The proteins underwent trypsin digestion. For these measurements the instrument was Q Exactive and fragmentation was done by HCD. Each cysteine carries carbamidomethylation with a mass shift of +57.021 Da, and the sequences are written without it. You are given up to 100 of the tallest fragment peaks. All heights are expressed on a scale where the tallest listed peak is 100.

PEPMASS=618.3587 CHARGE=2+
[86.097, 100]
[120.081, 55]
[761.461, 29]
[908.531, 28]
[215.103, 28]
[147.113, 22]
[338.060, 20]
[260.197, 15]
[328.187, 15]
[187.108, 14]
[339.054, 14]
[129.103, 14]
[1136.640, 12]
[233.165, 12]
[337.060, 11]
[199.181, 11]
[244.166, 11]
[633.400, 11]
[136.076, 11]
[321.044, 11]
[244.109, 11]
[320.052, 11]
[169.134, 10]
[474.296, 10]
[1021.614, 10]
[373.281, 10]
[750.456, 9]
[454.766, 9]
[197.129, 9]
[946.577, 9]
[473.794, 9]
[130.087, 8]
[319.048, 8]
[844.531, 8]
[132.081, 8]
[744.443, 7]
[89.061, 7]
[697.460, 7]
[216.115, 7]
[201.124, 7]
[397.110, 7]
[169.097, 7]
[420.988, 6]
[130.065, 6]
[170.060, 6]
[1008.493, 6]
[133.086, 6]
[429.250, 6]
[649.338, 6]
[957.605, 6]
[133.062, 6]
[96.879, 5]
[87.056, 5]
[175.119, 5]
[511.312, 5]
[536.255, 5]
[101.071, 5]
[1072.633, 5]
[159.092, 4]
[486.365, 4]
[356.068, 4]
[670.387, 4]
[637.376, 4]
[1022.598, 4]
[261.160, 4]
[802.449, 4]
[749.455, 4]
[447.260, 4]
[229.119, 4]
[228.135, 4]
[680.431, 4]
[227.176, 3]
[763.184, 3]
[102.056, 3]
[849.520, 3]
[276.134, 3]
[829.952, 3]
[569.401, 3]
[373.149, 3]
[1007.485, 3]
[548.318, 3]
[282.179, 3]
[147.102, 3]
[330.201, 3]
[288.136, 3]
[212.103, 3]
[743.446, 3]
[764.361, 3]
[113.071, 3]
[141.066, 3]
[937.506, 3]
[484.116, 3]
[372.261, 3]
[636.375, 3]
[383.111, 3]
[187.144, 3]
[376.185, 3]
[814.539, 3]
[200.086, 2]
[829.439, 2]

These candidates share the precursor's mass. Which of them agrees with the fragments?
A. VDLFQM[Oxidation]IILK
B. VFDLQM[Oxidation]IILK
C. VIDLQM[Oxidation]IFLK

The answer is A.

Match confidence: very high, 99%
Peak labels:
m/z 147.113: y1
m/z 260.197: y2
m/z 373.281: y3
m/z 486.365: y4
m/z 633.400: y5
m/z 761.461: y6
m/z 908.531: y7
m/z 454.766: y7++
m/z 1021.614: y8
m/z 511.312: y8++
m/z 1136.640: y9
m/z 215.103: b2
m/z 328.187: b3
m/z 129.103: y1-H2O
m/z 130.087: y1-NH3
m/z 569.401: y5-CH4SO
m/z 697.460: y6-CH4SO
m/z 844.531: y7-CH4SO
m/z 187.108: a2
m/z 199.181: internal-II-CO
m/z 201.124: internal-DL-CO
m/z 227.176: internal-II
m/z 229.119: internal-DL
m/z 233.165: internal-LF-CO
m/z 261.160: internal-LF
m/z 276.134: internal-FQ
m/z 376.185: internal-DLF
m/z 536.255: internal-LFQM[Oxidation]
m/z 86.097: imm. L/I
m/z 101.071: imm. Q
m/z 120.081: imm. F